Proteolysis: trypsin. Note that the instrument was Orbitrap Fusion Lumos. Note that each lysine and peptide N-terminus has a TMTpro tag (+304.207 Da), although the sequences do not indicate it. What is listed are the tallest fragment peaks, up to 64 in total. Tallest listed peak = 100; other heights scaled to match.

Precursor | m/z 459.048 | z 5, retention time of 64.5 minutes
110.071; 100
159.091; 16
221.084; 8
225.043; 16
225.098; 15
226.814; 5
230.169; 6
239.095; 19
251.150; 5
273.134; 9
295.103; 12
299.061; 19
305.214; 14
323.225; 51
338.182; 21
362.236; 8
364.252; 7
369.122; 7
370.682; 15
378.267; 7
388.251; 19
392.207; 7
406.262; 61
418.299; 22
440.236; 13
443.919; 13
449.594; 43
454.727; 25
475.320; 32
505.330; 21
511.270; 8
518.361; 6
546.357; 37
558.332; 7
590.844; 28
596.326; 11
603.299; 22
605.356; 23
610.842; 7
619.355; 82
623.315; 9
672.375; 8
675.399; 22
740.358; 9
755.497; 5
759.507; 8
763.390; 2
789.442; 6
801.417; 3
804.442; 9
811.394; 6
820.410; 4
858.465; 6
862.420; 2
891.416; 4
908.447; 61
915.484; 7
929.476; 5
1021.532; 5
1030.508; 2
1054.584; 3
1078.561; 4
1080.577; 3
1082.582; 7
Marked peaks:
ion	m/z
imm H	110.071
imm W	159.091
intact tag	305.214
int LSH	338.182
y5++	370.682
a1	378.267
b1	406.262
y3	440.236
y7++	454.727
b2	505.330
y8++	511.270
y4	603.299
y10++	623.315
y5	740.358
y6	811.394
y7-NH3	891.416
y7	908.447
y8	1021.532
Call: TVQNWLSHLPAHYHQR
Certainty: confident, 99%
Chemical formula: C98[13C]7H156N30[15N]2O26
Calculated mass: 2290.2044 Da
Intensity explained: 40%
Bonds covered: 9 of 15
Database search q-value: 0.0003
Neutral mass: 2290.204 Da